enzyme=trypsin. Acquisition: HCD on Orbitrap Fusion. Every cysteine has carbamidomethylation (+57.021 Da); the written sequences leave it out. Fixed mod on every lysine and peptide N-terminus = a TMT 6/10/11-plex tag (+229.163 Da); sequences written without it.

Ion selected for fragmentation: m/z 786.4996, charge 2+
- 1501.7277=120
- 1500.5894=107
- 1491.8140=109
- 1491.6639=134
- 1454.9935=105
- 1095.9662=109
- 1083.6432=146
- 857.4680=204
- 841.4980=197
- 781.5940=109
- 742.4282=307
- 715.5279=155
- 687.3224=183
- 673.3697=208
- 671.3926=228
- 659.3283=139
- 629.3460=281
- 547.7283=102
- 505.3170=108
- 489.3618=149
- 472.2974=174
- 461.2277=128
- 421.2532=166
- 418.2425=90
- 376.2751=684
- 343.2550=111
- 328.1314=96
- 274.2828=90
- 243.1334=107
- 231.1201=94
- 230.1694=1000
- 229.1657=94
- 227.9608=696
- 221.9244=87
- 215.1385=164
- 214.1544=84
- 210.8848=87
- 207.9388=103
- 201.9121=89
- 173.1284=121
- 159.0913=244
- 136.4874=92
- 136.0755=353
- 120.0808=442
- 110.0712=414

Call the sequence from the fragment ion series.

Since the precursor at m/z 786.4996 has charge 2+, its neutral mass is 1570.985 Da.

Starting from water plus a proton (19.018), the y series reads from the C-terminus:
y1 376.2751: +357.2573 = K(+229.16)
y2 489.3618: +113.0867 = L/I
y4 715.5279: +226.1661 = tentatively L/I + L/I
Going from the last y ion to the whole peptide (MH+): 856.46 = a stretch of undetermined residues

The b series goes from the N-terminus, and its starting value is a proton (1.007):
b1 343.2550: +342.2477 = L/I with the terminal +229.16
b2 472.2974: +129.0424 = E
b4 671.3926: +199.0952 = a gap that fits A + Q (order open)
b5 857.4680: +186.0754 = W
b7 1083.6432: +226.1752 = tentatively L/I + L/I
MH+ - H2O - last b ion: 470.34 = a gap that fits K(+229.16) + L/I (order open)

So far the sequence reads LE<gap 199.0952>W<gap 226.1752>LK, with masses in place of the unread parts. I and L are not distinguished.

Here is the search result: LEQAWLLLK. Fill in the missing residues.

- QA: calculated 199.096, observed 199.0952
- LL: calculated 226.168, observed 226.1752
Peptide mass: 1570.985 Da (calculated).

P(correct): 99%
Labelled peaks: 159.0913 -> immonium W, 230.1694 -> cleaved tag, 343.2550 -> b1, 376.2751 -> y1, 472.2974 -> b2, 489.3618 -> y2, 671.3926 -> b4, 715.5279 -> y4, 857.4680 -> b5, 1083.6432 -> b7